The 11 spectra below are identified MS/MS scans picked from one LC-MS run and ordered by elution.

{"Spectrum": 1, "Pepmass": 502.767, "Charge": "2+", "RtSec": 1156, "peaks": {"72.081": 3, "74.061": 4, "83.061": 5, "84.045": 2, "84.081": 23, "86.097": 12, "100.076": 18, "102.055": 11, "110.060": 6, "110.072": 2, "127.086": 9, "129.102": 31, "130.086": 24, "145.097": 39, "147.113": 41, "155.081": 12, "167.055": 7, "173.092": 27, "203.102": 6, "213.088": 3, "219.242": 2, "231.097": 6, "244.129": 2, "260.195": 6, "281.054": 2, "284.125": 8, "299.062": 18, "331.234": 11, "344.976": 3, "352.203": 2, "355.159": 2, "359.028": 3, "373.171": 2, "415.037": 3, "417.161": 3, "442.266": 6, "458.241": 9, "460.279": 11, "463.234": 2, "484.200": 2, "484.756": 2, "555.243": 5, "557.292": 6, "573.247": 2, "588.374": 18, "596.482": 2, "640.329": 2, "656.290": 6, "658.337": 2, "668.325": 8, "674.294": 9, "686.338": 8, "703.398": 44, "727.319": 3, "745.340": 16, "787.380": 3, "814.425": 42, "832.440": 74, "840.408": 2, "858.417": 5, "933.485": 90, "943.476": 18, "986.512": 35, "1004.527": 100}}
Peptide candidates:
  ATEDKEALK: firm, 99%
Modified residues: none
Formula: C42H73N11O17
Source protein: Poly [ADP-ribose] polymerase 1 (PARP1, P09874)
Order taken from the database: none
What each peak is:
- prec, 1004.527
- y8, 933.485
- y7, 832.440
- y6, 703.398
- y7-18, 814.425
- y1, 147.113
- a2, 145.097
- y1-18, 129.102
- b2, 173.092
- y1-17, 130.086
- K-17 immonium, 84.081
- y5, 588.374
- b7, 745.340
- b2-18, 155.081
- L/I immonium, 86.097
- E immonium, 102.055
- y4, 460.279
- y3, 331.234
- b6, 674.294
- y8-18(2+), 458.241
- b3-18, 284.125
- y2, 260.195
- int TE-28, 203.102
- int TE, 231.097
- b6-18, 656.290
- y4-18, 442.266
- b8, 858.417
- T immonium, 74.061
- b4, 417.161
- b7-18, 727.319
- int TE-18, 213.088
- int DK, 244.129
- b8-18, 840.408
- E-18 immonium, 84.045
- b7(2+), 373.171
- y6(2+), 352.203

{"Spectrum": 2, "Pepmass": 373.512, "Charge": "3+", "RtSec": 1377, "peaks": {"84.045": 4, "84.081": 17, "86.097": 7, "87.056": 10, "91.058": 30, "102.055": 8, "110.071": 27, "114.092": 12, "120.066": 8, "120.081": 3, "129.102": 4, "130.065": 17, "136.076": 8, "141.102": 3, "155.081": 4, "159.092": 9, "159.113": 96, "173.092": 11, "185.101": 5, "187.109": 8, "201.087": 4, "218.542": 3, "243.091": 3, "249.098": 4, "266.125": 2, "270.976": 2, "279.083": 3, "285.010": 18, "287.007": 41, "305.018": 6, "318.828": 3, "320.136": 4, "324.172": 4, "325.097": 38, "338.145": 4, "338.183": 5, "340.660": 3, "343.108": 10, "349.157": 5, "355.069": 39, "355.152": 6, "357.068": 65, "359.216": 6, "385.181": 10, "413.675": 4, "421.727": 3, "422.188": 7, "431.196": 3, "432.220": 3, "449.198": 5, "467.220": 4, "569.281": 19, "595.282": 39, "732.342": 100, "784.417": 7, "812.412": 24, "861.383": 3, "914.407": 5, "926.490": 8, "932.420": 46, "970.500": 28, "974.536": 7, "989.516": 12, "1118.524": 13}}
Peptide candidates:
  SVAEHQERY: firm, 99%
Modified residues: none
Formula: C47H71N15O17
Order taken from the database: S1-V2, R8-Y9
What each peak is:
- y5, 732.342
- a2, 159.113
- y7, 932.420
- y4, 595.282
- H immonium, 110.071
- prec, 1118.524
- b2, 187.109
- Y immonium, 136.076
- E immonium, 102.055
- y6-18(2+), 422.188
- y7-18, 914.407
- y2, 338.183
- int AEH, 338.145
- int AEH-18, 320.136
- E-18 immonium, 84.045
- y3, 467.220
- y6(2+), 431.196
- y6, 861.383

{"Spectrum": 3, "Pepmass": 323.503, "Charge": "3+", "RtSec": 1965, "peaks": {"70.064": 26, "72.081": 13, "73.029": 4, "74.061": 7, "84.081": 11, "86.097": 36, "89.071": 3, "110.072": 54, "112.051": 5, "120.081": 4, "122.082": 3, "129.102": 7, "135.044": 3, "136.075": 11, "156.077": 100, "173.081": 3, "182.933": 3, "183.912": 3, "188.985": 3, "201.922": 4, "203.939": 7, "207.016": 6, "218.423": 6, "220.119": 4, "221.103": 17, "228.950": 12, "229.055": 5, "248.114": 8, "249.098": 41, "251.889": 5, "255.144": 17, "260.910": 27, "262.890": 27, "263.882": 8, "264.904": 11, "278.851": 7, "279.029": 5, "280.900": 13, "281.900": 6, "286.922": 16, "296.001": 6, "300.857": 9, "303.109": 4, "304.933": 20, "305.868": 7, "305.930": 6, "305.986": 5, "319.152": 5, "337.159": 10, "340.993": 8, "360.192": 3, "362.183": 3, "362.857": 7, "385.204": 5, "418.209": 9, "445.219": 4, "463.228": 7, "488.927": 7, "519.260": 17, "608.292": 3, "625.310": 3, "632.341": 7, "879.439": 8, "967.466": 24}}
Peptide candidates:
  AQHITYVH: firm, 99%
Modified residues: none
Formula: C44H65N13O12
Source protein: DNA replication licensing factor MCM7 (MCM7, P33993)
Order taken from the database: A1-Q2
What each peak is:
- y1, 156.077
- H immonium, 110.072
- L/I immonium, 86.097
- y4, 519.260
- y2, 255.144
- V immonium, 72.081
- Y immonium, 136.075
- b3, 337.159
- y3, 418.209
- y7-18, 879.439
- y5, 632.341
- T immonium, 74.061
- y6(2+), 385.204
- b3-18, 319.152

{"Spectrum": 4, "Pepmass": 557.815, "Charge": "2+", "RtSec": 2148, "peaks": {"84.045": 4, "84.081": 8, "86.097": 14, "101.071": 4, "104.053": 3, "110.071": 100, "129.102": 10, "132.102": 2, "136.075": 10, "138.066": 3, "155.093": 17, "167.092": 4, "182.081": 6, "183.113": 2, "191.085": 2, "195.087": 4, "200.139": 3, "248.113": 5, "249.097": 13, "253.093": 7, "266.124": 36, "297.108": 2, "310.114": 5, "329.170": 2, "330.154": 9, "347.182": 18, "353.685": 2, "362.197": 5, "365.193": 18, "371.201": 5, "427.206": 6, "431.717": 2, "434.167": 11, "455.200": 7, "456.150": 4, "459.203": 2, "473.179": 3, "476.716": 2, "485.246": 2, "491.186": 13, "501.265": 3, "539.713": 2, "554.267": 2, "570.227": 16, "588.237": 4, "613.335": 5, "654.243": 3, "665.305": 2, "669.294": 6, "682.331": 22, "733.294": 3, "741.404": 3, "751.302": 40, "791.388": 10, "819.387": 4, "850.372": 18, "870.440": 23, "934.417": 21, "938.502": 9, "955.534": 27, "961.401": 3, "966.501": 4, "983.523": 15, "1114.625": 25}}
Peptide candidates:
  AQREKQEIL: good, 85%
Modified residues: none
Formula: C47H83N15O16
Source protein: Integrator complex subunit 1 (INTS1, Q8N201)
Order taken from the database: A1-E4
What each peak is:
- a8, 955.534
- prec, 1114.625
- b7, 870.440
- b8, 983.523
- L/I immonium, 86.097
- K-17 immonium, 84.081
- b7-17(2+), 427.206
- b6-18(2+), 362.197
- b6(2+), 371.201
- b5, 613.335
- Q immonium, 101.071
- b8-17, 966.501
- E-18 immonium, 84.045
- b6, 741.404
- b4, 485.246
- y1, 132.102
Another precursor seems to contribute: HQVPYGHDY [z=2] - y1 182.081, b2 266.124, y2 297.108, b3 365.193, y3 434.167, y4 491.186, b6 682.331, y6 751.302, b7 819.387, y7 850.372, b8 934.417

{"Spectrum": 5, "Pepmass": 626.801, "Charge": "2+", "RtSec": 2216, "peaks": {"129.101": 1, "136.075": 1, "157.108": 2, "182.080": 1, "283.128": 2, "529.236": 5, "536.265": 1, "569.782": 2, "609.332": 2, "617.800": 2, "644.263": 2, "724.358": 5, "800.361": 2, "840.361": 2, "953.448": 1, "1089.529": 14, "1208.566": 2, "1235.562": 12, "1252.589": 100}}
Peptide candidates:
  RQEDDRGITY: firm, 99%
Modified residues: none
Formula: C51H81N17O20
Source protein: Sialidase-3 (NEU3, Q9UQ49)
Order taken from the database: R1-D4, G7-I8
What each peak is:
- prec, 1252.589
- y6, 724.358
- b4, 529.236
- b6, 800.361
- b5, 644.263
- prec-18(2+), 617.800
- y2, 283.128
- y5, 609.332
- b7-17, 840.361
- y1, 182.080
- b8-17, 953.448
- Y immonium, 136.075
- b9(2+), 536.265

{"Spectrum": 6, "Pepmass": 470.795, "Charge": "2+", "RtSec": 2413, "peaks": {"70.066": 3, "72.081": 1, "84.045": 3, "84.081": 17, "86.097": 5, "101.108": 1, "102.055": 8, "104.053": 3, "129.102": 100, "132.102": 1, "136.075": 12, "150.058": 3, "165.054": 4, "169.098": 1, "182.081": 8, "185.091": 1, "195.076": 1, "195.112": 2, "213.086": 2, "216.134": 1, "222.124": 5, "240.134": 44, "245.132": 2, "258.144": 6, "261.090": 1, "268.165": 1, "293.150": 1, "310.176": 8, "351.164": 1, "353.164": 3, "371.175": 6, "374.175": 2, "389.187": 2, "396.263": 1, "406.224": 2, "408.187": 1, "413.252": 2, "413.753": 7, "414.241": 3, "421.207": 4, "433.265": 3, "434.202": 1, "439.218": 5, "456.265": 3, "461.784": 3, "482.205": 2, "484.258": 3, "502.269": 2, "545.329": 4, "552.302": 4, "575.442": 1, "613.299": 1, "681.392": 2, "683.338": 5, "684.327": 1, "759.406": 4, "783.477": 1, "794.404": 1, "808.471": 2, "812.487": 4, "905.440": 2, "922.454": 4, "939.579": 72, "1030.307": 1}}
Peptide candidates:
  KPAVPTSKL: good, 90%
Modified residues: none
Formula: C43H77N11O12
Source protein: Surfactant protein C (SFTPC, P11686)
Order taken from the database: P2-V4, P5-S7
What each peak is:
- K-17 immonium, 84.081
- L/I immonium, 86.097
- y5, 545.329
- y8, 812.487
- P immonium, 70.066
- prec-18(2+), 461.784
- b7, 681.392
- y1, 132.102
- b4, 396.263
- a1, 101.108
- V immonium, 72.081

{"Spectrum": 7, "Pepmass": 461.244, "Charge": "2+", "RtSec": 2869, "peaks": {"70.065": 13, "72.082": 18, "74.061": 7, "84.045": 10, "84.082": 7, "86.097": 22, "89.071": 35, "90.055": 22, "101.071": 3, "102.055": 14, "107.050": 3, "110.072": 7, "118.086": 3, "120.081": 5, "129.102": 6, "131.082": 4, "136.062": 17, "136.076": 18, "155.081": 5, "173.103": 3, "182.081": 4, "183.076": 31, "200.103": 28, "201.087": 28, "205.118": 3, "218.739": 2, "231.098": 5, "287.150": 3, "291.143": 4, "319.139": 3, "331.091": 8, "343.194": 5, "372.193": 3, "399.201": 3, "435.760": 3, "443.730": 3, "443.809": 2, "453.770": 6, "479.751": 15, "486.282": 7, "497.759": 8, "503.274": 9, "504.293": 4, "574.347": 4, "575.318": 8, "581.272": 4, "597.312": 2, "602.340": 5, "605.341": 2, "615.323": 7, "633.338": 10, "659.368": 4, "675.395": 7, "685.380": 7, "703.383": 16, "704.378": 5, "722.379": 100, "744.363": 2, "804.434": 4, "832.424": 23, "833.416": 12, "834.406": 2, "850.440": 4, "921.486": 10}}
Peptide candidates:
  AQFRVTEA: firm, 99%
Modified residues: none
Formula: C40H64N12O13
Source protein: Pogo transposable element with ZNF domain (POGZ, Q7Z3K3)
Order taken from the database: none
What each peak is:
- y6, 722.379
- b2-17, 183.076
- b2, 200.103
- y2-18, 201.087
- b7, 832.424
- y1, 90.055
- V immonium, 72.082
- b6, 703.383
- E immonium, 102.055
- y7-17, 833.416
- E-18 immonium, 84.045
- b4, 503.274
- y5, 575.318
- T immonium, 74.061
- a6, 675.395
- b6-18, 685.380
- F immonium, 120.081
- b5, 602.340
- b6-18(2+), 343.194
- int TE, 231.098
- y6-18, 704.378
- y7, 850.440
- a5, 574.347
- a7, 804.434
- int FRVT, 504.293
- Q immonium, 101.071

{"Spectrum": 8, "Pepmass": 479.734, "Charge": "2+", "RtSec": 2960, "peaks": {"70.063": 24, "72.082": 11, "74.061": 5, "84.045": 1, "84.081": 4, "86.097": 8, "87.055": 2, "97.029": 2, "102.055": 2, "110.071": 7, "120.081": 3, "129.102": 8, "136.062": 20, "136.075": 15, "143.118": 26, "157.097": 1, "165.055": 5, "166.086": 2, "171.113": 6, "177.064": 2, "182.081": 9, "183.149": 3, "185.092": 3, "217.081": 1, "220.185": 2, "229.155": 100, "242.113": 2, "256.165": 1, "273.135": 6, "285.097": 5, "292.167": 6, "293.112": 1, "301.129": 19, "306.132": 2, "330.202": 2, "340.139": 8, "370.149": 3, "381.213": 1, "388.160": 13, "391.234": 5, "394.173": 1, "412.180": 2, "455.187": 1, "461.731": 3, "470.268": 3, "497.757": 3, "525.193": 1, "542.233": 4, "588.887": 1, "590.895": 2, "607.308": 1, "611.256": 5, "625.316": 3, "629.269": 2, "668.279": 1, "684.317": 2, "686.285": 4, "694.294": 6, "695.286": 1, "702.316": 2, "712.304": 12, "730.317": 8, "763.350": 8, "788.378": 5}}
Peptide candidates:
  HYSPGSTPL: firm, 99%
Modified residues: none
Formula: C43H63N11O14
Source protein: Snurportin-1 (SNUPN, O95149)
Order taken from the database: H1-Y2, P4-G5, P8-L9
What each peak is:
- y2, 229.155
- P immonium, 70.063
- b2, 301.129
- Y immonium, 136.075
- b3, 388.160
- b7-18, 712.304
- b7, 730.317
- L/I immonium, 86.097
- H immonium, 110.071
- a2, 273.135
- T immonium, 74.061
- b6-18, 611.256
- b5, 542.233
- b3-18, 370.149
- int SP, 185.092
- y3, 330.202
- int SPG, 242.113
- b6, 629.269
- a7, 702.316
- b6-18(2+), 306.132
- int SP-28, 157.097

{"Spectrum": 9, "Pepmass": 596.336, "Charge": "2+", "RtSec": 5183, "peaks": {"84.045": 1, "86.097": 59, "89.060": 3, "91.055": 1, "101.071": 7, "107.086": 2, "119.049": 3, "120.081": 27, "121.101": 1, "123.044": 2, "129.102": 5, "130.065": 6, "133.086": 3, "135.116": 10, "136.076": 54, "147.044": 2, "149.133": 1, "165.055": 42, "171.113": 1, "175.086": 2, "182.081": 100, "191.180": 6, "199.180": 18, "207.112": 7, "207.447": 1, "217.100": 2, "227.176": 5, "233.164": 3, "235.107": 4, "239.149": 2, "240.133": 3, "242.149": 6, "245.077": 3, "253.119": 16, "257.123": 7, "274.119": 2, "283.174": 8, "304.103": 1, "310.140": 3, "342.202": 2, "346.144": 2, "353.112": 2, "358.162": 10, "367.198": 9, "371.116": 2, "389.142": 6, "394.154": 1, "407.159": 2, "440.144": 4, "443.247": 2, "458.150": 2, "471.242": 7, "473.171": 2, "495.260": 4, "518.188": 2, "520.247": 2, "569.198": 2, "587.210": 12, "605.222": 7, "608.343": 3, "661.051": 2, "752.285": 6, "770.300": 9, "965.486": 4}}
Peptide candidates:
  LLDELLQKGY: firm, 99%
Modified residues: none
Formula: C55H90N12O17
Order taken from the database: K8-G9
What each peak is:
- y1, 182.081
- L/I immonium, 86.097
- Y immonium, 136.076
- a2, 199.180
- int LDE, 358.162
- y3, 367.198
- Q immonium, 101.071
- b4, 471.242
- int LQ, 242.149
- b2, 227.176
- y4, 495.260
- y8, 965.486
- int DE, 245.077
- y5, 608.343
- b3, 342.202
- a4, 443.247
- E-18 immonium, 84.045

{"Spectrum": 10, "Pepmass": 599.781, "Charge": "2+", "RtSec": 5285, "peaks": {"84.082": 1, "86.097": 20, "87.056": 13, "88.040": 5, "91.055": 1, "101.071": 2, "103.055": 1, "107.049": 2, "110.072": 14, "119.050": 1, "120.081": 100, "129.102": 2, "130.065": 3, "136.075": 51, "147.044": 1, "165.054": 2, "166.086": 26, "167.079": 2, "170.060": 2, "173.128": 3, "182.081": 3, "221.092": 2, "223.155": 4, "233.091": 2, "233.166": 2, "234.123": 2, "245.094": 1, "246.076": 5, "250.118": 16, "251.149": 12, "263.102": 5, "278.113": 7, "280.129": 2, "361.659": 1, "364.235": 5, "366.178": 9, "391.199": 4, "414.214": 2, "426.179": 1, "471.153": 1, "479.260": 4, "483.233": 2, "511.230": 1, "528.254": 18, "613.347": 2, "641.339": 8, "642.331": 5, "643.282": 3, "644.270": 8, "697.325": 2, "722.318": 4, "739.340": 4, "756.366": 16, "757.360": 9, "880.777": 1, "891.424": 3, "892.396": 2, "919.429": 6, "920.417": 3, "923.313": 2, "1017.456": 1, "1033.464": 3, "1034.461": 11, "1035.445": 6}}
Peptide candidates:
  NYLHLDYNF: firm, 99%
Modified residues: none
Formula: C57H75N13O16
Source protein: Pre-mRNA-processing-splicing factor 8 (PRPF8, Q6P2Q9)
Order taken from the database: N1-Y2
What each peak is:
- F immonium, 120.081
- Y immonium, 136.075
- y1, 166.086
- L/I immonium, 86.097
- b4, 528.254
- a2, 250.118
- b6, 756.366
- H immonium, 110.072
- a1, 87.056
- int LH, 251.149
- int HLD, 366.178
- b5, 641.339
- b2, 278.113
- b7, 919.429
- y2-17, 263.102
- D immonium, 88.040
- int LHL, 364.235
- b6-17, 739.340
- b3, 391.199
- int LH-28, 223.155
- int LHLD, 479.260
- b8, 1033.464
- y2, 280.129
- a5, 613.347
- int YLH, 414.214
- b4-17, 511.230

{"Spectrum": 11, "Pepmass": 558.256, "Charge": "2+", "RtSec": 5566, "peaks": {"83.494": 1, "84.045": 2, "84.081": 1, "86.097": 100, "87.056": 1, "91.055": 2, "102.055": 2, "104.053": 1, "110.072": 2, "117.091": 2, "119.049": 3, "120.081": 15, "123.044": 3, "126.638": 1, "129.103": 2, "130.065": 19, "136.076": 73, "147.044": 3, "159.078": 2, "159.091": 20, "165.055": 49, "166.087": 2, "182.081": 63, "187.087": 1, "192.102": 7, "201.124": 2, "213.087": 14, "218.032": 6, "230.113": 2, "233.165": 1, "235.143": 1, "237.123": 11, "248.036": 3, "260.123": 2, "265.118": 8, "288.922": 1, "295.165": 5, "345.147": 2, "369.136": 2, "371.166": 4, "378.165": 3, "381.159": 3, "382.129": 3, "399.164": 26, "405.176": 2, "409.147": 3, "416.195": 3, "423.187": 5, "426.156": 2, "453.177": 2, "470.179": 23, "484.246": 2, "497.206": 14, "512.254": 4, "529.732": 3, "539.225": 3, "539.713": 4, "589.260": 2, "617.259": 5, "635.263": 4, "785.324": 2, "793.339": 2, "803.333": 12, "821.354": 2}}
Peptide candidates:
  YTGTPDWLY: firm, 99%
Modified residues: none
Formula: C54H70N10O16
Source protein: Oxysterol-binding protein-related protein 2 (OSBPL2, Q9H1P3)
Order taken from the database: Y1-T2, G3-T4, P5-D6
What each peak is:
- L/I immonium, 86.097
- Y immonium, 136.076
- y1, 182.081
- int PDW, 399.164
- W immonium, 159.091
- int PD, 213.087
- b7-18, 803.333
- a2, 237.123
- b2, 265.118
- b4, 423.187
- y2, 295.165
- b6-18, 617.259
- b6, 635.263
- int PDWL, 512.254
- b4-18, 405.176
- int TG, 159.078
- int TGT, 260.123

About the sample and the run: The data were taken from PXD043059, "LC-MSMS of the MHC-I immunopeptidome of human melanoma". The sample was taken from Homo sapiens. The sample: extract: MHC class I immunoprecipitated peptides. The peptides were measured without protease digestion. For these measurements the instrument was orbitrap.